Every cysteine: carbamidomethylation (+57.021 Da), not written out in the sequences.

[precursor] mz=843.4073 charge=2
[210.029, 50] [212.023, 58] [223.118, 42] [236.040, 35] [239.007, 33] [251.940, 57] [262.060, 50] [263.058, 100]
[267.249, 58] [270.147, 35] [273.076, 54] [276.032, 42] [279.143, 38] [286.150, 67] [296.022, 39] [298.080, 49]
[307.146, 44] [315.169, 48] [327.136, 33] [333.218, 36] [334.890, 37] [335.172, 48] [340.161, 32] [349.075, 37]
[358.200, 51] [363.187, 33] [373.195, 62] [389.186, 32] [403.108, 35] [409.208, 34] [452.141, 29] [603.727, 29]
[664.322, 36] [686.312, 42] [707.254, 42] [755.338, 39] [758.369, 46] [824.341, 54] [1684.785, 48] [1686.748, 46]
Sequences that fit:
- QNPMNQKHTPFESK [about even]
Neutral mass: 1684.800 Da
Identified fragments: y_3+ = 363.19; b_3+ = 340.16

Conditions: The sample was prepared from Saccharomyces cerevisiae. Digestion: trypsin. For these measurements the instrument was impact II. Peaks come from MaxQuant's processed lists, in which most multiply charged fragments are given as 1+.